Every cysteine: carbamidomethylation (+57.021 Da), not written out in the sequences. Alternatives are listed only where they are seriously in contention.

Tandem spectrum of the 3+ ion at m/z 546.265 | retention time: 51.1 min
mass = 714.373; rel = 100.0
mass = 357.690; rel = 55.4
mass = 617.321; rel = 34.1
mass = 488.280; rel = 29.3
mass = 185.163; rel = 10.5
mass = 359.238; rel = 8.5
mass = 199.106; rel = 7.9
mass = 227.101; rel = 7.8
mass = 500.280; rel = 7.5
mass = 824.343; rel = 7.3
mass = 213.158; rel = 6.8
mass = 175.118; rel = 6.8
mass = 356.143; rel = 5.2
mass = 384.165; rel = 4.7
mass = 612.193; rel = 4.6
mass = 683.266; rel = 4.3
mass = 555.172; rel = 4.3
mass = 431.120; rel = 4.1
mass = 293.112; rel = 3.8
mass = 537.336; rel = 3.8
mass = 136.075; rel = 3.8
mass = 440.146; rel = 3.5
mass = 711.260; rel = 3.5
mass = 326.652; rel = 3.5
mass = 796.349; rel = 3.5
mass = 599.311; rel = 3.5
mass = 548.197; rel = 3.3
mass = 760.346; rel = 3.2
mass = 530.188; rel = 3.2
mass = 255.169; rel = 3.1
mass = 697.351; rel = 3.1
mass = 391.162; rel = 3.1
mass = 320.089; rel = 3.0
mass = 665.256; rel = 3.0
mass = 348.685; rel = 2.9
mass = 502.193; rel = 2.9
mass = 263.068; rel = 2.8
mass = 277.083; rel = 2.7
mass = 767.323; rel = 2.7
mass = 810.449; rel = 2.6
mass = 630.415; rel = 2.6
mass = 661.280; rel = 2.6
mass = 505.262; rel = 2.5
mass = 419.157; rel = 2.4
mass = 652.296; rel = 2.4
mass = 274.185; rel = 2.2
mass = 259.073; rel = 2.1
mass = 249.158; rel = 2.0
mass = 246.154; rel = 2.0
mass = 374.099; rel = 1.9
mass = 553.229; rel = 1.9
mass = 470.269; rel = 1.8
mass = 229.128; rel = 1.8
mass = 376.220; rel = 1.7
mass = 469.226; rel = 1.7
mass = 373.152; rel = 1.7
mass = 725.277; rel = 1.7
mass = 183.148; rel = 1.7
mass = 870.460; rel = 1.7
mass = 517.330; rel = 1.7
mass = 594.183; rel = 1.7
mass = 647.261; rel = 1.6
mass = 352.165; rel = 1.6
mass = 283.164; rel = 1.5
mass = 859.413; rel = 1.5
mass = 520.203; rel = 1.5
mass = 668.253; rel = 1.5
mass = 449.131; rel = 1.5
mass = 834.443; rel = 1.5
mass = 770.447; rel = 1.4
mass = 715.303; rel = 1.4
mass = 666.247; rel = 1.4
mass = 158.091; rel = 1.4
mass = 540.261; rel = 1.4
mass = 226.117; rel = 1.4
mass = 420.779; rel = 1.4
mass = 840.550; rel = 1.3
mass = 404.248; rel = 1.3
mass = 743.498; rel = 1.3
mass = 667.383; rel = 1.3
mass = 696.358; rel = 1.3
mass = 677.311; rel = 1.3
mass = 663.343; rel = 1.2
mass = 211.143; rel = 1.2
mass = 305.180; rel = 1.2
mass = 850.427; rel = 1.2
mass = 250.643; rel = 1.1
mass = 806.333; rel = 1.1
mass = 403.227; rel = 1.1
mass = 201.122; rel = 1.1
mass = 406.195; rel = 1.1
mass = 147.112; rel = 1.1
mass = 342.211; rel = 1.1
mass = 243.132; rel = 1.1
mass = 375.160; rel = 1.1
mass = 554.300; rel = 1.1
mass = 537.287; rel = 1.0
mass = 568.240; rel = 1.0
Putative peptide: VLYEM(ox)DGVPEELAR
Estimated probability: 0.99
Other contenders: nothing close
PTMs: oxidation on M5 | Molecular formula: C71H113N17O25S | Intensity explained: 76% | Measured neutral mass: 1635.773 Da
Labelled peaks: y1 = 175.118; y2 = 246.154; y3 = 359.238; y4 = 488.280; y5 = 617.321; y6 = 714.373; y6^2 = 357.690; y8 = 870.460; b2 = 213.158; b3 = 376.220; b4 = 505.262; b5 = 652.296; b6 = 767.323; b7 = 824.343; y1-NH3 = 158.091; y2-NH3 = 229.128; y3-NH3 = 342.211; y4-H2O = 470.269; y5-H2O = 599.311; y6-H2O = 696.358; y6-NH3 = 697.351; y6-H2O^2 = 348.685; y13-H2O^2 = 760.346; b7-H2O = 806.333; b8-CH4SO = 859.413; a2 = 185.163; a7 = 796.349; precursor-H2O^3 = 540.261; PE-CO internal = 199.106; PE internal = 227.101; EL internal = 243.132; EM(ox)-H2O internal = 259.073; M(ox)D internal = 263.068; EM(ox) internal = 277.083; YE internal = 293.112; M(ox)DG internal = 320.089; PEE internal = 356.143; LYE internal = 406.195; M(ox)DGV internal = 419.157; YEM(ox) internal = 440.146; EM(ox)DG internal = 449.131; PEEL internal = 469.226; LYEM(ox) internal = 553.229; YEM(ox)D internal = 555.172; Y immonium = 136.075

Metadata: Enzyme used for proteolysis: trypsin. Spectra were recorded on Orbitrap Fusion Lumos using HCD fragmentation.